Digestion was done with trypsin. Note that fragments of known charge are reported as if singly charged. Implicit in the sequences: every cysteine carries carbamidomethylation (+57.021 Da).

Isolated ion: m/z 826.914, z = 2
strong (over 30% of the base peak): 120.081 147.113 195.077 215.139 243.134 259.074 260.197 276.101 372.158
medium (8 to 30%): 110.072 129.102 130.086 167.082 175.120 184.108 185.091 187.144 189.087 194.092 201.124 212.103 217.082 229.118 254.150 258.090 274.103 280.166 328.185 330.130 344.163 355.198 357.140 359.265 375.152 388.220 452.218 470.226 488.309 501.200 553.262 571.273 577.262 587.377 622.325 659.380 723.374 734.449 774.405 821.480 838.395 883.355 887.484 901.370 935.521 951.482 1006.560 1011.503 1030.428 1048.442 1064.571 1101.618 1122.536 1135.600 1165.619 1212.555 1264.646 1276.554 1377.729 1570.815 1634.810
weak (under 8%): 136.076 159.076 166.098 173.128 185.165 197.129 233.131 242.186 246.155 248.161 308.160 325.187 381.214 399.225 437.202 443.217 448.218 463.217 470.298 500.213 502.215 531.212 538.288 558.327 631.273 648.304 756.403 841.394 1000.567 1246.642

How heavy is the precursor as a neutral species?
1651.813 Da, i.e. (m/z − 1.00728) × 2.

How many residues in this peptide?
Residues: 14.

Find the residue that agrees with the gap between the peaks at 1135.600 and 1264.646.
The match is glutamate (E): gap 129.046, residue mass 129.043.

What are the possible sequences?
QM(+15.99)LEEANSFVEVIK, firm

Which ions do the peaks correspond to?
{"120.081": "imm(F)", "129.102": "y1-H2O", "130.086": "y1-NH3", "147.113": "y1", "212.103": "b2-CH4SO", "242.186": "y2-H2O", "258.090": "b2-H2O", "259.074": "b2-NH3", "260.197": "y2", "276.101": "b2", "325.187": "b3-CH4SO", "328.185": "int. VEV", "330.130": "int. EEA", "359.265": "y3", "372.158": "b3-NH3", "443.217": "int. LEEA", "448.218": "int. NSFV", "463.217": "int. SFVE", "470.298": "y4-H2O", "488.309": "y4", "500.213": "b4-H2O", "501.200": "b4-NH3", "587.377": "y5", "734.449": "y6", "821.480": "y7", "901.370": "b8-H2O", "935.521": "y8", "1006.560": "y9", "1048.442": "b9-H2O", "1135.600": "y10", "1246.642": "y11-H2O", "1264.646": "y11", "1276.554": "b11-H2O", "1377.729": "y12"}

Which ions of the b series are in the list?
b2.